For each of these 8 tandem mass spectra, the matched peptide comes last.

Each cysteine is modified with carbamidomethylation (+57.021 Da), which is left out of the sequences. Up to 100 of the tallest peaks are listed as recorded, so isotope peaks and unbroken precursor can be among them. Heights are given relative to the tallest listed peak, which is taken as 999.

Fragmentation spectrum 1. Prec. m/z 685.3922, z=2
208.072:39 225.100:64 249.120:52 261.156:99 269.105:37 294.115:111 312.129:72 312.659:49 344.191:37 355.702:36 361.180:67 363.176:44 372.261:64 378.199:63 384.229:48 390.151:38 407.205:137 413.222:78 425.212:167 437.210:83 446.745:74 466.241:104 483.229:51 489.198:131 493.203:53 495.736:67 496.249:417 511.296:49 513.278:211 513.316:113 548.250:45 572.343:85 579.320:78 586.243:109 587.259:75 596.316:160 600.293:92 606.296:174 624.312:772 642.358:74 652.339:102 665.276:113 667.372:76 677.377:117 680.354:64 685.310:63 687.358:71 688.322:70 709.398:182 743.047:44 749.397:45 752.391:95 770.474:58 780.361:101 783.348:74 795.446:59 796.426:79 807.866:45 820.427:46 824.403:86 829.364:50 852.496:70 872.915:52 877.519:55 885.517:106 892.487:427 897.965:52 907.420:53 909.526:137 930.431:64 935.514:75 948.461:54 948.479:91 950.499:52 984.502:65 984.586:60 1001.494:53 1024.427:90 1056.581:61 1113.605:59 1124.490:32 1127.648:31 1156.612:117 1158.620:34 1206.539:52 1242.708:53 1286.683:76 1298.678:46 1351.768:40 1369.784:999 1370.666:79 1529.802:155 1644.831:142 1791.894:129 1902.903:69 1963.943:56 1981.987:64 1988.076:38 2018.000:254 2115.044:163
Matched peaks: y(6) = 770.474 | y(7) +D = 885.517 | y(8) +V = 984.586 | y(9) +E = 1113.605 | b(5) = 600.293 | b(7)-NH3 = 824.403
What it could be: {"KQEVDLQQLIR": "90%"}
Error: -1.9 ppm
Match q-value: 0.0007
Stretches of unproven order: K1-Q2, L6-R11

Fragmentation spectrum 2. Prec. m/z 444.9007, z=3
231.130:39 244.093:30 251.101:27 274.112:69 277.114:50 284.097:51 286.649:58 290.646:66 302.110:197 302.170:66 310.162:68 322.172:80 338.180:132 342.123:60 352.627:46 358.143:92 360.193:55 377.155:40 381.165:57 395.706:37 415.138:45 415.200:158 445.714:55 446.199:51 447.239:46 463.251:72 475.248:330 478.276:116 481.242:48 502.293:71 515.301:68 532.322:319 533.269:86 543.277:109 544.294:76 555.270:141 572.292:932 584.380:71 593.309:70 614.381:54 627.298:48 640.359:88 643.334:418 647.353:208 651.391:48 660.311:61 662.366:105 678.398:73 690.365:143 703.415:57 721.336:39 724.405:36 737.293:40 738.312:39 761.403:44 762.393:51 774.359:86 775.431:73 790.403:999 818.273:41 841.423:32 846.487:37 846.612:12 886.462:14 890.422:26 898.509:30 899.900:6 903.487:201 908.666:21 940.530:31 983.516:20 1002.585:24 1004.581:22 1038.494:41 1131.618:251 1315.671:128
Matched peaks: y(2) +YR = 338.180 | y(3) +H = 475.248 | y(4) +P = 572.292 | y(4)(2+) = 286.649 | y(5) +A = 643.334 | y(5)(2+) = 322.172 | y(6) +F = 790.403 | y(6)(2+) = 395.706 | y(7) +L = 903.487 | b(5) = 690.365 | b(6) +A = 761.403 | y(4)-NH3 = 555.270 | y(7)-NH3 = 886.462 | b(7)-NH3 = 841.423 | a(5) = 662.366 | int(DWL) = 415.200 | int(WLF) = 447.239
What it could be: {"KDWLFAPHYR": "99%"}
Error: +2.1 ppm
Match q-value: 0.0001
Stretches of unproven order: K1-W3, Y9-R10

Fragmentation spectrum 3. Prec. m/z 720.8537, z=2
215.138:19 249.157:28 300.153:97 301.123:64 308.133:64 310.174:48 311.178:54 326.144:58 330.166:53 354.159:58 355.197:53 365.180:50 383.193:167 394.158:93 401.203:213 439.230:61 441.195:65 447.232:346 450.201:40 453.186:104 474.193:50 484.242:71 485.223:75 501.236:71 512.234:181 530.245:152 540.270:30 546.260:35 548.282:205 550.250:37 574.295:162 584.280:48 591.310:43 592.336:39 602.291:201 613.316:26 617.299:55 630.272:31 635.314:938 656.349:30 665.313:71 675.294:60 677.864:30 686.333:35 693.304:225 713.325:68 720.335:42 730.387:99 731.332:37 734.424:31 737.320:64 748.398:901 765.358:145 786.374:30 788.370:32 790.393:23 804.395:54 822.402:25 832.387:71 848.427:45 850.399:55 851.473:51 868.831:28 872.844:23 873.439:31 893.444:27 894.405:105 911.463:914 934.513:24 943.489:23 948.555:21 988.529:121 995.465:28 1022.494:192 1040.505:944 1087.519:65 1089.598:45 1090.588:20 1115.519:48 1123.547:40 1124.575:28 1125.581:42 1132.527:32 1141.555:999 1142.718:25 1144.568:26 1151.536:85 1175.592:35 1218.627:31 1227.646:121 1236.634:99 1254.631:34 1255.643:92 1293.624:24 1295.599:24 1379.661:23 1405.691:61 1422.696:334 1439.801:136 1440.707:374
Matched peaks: y(2) +YK = 310.174 | y(3) +H = 447.232 | y(4) +T = 548.282 | y(5) +S = 635.314 | y(6) +L = 748.398 | y(7) +Y = 911.463 | y(8) +E = 1040.505 | y(9) +T = 1141.555 | y(10) +L = 1254.631 | b(3) +ADL = 300.153 | b(4) +T = 401.203 | b(5) +E = 530.245 | b(6) +Y = 693.304 | y(5)-H2O = 617.299 | y(6)-H2O = 730.387 | y(7)-H2O = 893.444 | y(8)-H2O = 1022.494 | y(9)-H2O = 1123.547 | y(10)-H2O = 1236.634 | b(4)-H2O = 383.193 | b(5)-H2O = 512.234 | b(6)-H2O = 675.294 | a(6) = 665.313 | prec = 1440.707 | int(LT) = 215.138 | int(STH-H2O) = 308.133 | int(STH) = 326.144 | int(DLT) = 330.166 | int(TEY) = 394.158 | int(LSTH) = 439.230
What it could be: {"ADLTEYLSTHYK": "99%"}
Error: -0.3 ppm
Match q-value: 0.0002
Stretches of unproven order: A1-D2, Y11-K12

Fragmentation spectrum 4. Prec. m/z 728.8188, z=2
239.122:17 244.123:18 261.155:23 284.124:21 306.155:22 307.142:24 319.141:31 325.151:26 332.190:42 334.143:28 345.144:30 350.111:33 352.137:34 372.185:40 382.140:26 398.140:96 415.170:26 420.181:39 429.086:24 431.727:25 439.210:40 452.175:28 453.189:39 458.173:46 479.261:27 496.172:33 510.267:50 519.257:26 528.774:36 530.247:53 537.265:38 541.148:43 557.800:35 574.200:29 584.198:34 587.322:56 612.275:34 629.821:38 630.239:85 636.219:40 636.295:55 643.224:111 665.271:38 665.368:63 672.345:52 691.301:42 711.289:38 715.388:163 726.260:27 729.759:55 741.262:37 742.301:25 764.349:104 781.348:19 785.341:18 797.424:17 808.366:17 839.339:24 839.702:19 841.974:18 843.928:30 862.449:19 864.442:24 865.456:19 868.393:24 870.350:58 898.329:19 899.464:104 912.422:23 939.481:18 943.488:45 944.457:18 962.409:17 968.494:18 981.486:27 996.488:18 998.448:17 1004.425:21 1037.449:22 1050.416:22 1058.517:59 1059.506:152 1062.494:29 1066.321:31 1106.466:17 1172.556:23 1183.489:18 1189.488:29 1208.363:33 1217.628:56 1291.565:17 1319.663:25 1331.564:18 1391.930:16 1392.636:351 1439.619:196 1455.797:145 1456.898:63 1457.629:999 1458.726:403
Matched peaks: y(3) +GGK = 261.155 | y(5) +FE = 537.265 | y(6) +K = 665.368 | y(8) +YA = 899.464 | y(9) +C = 1059.506 | y(9)(2+) = 530.247 | b(3) +M(ox)SY = 398.140 | y(4)-H2O = 372.185 | y(5)-H2O = 519.257 | y(11)-H2O = 1291.565 | b(7)-NH3(2+) = 452.175 | b(8)-NH3 = 1050.416
What it could be: {"M(ox)SYCYAKFEGGK": "90%"}
Error: +4.6 ppm
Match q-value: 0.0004
Stretches of unproven order: M1-Y3, Y5-A6, F8-E9, G10-K12

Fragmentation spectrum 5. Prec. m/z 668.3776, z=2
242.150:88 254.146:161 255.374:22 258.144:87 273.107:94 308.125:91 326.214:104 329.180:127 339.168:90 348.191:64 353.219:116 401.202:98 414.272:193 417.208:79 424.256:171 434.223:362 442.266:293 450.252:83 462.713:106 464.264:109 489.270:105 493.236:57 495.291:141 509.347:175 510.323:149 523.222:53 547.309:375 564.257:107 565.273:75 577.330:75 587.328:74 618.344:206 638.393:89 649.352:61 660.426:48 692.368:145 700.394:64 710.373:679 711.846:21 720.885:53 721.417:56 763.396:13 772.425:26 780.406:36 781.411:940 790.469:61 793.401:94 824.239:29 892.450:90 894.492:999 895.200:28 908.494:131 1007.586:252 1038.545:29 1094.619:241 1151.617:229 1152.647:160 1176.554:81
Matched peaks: y(4) = 434.223 | y(5) +L = 547.309 | y(6) +Y = 710.373 | y(7) +A = 781.411 | y(8) +L = 894.492 | y(9) +I = 1007.586 | y(10) +S = 1094.619 | y(11) +G = 1151.617 | b(3) +ALG = 242.150 | b(4) +S = 329.180 | b(5) +I = 442.266 | y(6)-H2O = 692.368 | y(7)-H2O = 763.396 | y(9)-H2O(2+) = 495.291 | b(5)-H2O = 424.256 | a(5) = 414.272 | int(LGS) = 258.144 | int(LAY) = 348.191 | int(LTDA) = 401.202
What it could be: {"ALGSILAYLTDAK": "99%"}
Error: -2.9 ppm
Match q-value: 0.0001
Stretches of unproven order: A1-L2, T10-K13

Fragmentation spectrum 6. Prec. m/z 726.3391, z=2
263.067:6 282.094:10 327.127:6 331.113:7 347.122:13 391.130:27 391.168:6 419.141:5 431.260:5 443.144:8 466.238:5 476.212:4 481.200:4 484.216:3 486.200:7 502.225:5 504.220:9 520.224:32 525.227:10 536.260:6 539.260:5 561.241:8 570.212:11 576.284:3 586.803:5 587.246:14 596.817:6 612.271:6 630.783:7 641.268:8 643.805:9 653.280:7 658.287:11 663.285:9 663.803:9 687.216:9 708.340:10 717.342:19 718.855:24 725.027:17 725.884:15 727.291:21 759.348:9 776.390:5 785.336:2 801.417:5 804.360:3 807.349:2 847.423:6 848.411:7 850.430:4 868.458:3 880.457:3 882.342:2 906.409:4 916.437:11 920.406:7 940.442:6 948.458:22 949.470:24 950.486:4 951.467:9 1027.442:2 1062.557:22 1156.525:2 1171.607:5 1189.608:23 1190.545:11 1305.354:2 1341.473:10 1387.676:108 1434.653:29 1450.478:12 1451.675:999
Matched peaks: y(4) = 520.224 | y(6) +QK = 776.390 | y(7) +A = 847.423 | y(8) +T = 948.458 | y(10) +QI = 1189.608 | b(2) +M(ox)D = 263.067 | b(3) +Q = 391.130 | b(4) +I = 504.220 | b(7) +TAQ = 804.360 | b(10) +KEE = 1190.545 | b(11)(2+) +D = 653.280 | y(6)-NH3 = 759.348 | y(10)-H2O = 1171.607 | y(10)-NH3(2+) = 586.803 | y(11)-H2O(2+) = 643.805 | b(4)-H2O = 486.200 | b(5)-H2O = 587.246 | b(6)-H2O = 658.287 | b(8)-CH4SO = 868.458 | prec-H2O(2+) = 717.342 | prec = 1451.675 | y(8) isotope = 949.470
What it could be: {"M(ox)DQITAQKEEDK": "90%"}
Error: +1.8 ppm
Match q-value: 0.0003
Stretches of unproven order: M1-D2

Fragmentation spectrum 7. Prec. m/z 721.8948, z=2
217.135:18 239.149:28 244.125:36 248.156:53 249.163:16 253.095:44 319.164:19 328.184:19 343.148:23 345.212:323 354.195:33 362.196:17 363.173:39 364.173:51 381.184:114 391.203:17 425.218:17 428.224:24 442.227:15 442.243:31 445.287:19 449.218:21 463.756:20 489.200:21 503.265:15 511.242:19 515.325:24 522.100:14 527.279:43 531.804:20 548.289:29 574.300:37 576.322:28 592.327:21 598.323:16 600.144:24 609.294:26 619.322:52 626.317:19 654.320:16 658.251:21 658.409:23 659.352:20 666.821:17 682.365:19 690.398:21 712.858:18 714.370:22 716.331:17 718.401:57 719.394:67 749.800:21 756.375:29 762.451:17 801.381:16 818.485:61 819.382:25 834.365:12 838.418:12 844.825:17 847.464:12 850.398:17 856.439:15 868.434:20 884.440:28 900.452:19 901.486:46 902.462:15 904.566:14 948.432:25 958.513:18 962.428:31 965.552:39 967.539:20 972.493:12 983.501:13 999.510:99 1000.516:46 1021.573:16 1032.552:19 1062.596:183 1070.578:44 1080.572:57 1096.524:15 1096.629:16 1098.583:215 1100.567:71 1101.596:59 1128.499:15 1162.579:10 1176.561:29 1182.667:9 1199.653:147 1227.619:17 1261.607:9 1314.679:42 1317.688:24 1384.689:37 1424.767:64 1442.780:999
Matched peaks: y(2) +TK = 248.156 | y(3) +P = 345.212 | y(5) +AV = 515.325 | y(8) +GFV = 818.485 | y(9) +F = 965.552 | y(10) +P = 1062.596 | y(10)(2+) = 531.804 | y(11) +H = 1199.653 | y(12) +D = 1314.679 | b(2) +KD = 244.125 | b(3) +H = 381.184 | b(9) = 999.510 | b(10) +V = 1098.583 | b(11)(2+) +P = 598.323 | y(3)-NH3 = 328.184 | b(3)-H2O = 363.173 | b(10)-H2O = 1080.572 | a(10) = 1070.578 | prec = 1442.780 | int(PFGF) = 449.218 | int(PFGFV) = 548.289 | int(PFGFVA) = 619.322 | b(9) isotope = 1000.516
What it could be: {"KDHPFGFVAVPTK": "99%"}
Error: +2.3 ppm
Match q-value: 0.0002
Stretches of unproven order: G6-V8, T12-K13

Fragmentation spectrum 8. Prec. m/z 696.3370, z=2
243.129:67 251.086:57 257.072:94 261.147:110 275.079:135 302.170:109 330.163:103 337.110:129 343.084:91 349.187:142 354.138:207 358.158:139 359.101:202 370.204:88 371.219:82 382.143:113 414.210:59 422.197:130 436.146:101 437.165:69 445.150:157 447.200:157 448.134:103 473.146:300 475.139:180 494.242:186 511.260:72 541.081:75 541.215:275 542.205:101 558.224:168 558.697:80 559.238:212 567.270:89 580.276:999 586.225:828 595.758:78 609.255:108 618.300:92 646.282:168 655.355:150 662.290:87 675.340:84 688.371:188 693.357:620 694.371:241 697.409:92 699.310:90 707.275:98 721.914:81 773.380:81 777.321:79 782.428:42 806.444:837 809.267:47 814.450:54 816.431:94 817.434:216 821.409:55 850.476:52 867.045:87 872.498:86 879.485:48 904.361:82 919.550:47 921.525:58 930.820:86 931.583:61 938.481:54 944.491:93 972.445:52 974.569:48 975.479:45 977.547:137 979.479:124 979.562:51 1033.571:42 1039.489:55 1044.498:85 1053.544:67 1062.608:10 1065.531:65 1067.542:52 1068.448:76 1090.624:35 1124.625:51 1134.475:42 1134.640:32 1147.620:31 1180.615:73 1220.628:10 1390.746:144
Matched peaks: y(5) = 580.276 | y(6) +I = 693.357 | y(7) +L = 806.444 | y(9) +NI = 1033.571 | b(3) +(pyro)-QSC = 359.101 | b(4) +N = 473.146 | b(5) +I = 586.225 | b(6) +L = 699.310 | y(6)-H2O = 675.340 | a(4) = 445.150 | int(IST) = 302.170
What it could be: {"(pyro)-QSCNILISTMNK": "90%"}
Error: +0.7 ppm
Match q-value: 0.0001
Stretches of unproven order: Q1-C3, S8-K12

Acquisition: Organism of origin: Homo sapiens. Digested with trypsin. MS/MS acquired on timsTOF Pro. Multiply charged fragments may be listed at their singly charged m/z, since the data were charge-deconvoluted.